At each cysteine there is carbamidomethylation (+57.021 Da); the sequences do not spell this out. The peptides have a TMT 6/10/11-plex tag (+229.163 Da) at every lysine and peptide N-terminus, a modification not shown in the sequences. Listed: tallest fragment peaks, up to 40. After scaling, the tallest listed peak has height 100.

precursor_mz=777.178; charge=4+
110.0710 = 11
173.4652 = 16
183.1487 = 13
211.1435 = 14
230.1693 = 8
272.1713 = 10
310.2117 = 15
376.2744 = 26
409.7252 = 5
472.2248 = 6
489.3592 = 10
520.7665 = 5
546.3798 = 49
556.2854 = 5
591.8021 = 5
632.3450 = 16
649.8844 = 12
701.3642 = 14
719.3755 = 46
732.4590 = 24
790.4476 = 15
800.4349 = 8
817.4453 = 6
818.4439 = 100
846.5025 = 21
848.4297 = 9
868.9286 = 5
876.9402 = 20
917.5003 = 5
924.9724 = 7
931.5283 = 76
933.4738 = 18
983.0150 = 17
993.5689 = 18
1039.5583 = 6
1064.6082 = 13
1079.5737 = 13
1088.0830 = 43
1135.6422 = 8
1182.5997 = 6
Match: SVTDSVIPIVIGHGNDHAAFNWGIK
Posterior probability: 99%
Modifications: only the fixed ones
Formula: C136[13C]8H223N35[15N]2O39
Monoisotopic mass: 3104.6813 Da
Matched intensity: 89%
Taxon: Chaetomium thermophilum
Precursor neutral mass: 3104.683 Da
Annotation: y1 376.2744, y2 489.3592, y3 546.3798, y4 732.4590, y5 846.5025, y6 993.5689, y7 1064.6082, y8 1135.6422, y13²⁺ 848.4297, y14²⁺ 876.9402, y15²⁺ 933.4738, y16²⁺ 983.0150, y17²⁺ 1039.5583, y18²⁺ 1088.0830, b4 632.3450, b5 719.3755, b6 818.4439, b7 931.5283, b16²⁺ 917.5003, y15-NH3²⁺ 924.9724, y18-NH3²⁺ 1079.5737, b5-H2O 701.3642, b6-H2O 800.4349, a6 790.4476, IP-CO internal 183.1487, IP internal 211.1435, VIP internal 310.2117, imm. H 110.0710, whole tag 230.1693

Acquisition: The sample is from Thermochaetoides thermophila. Sample conditions: strain: CGMCC 3.17990; material: mycelium; medium: CCM medium; time: 3 days growth; temperature: 30, 50 and 55 °C mixed in one TMT set; fraction: 17. Digest: trypsin. The spectra come from Q Exactive Plus, and fragmentation was by HCD.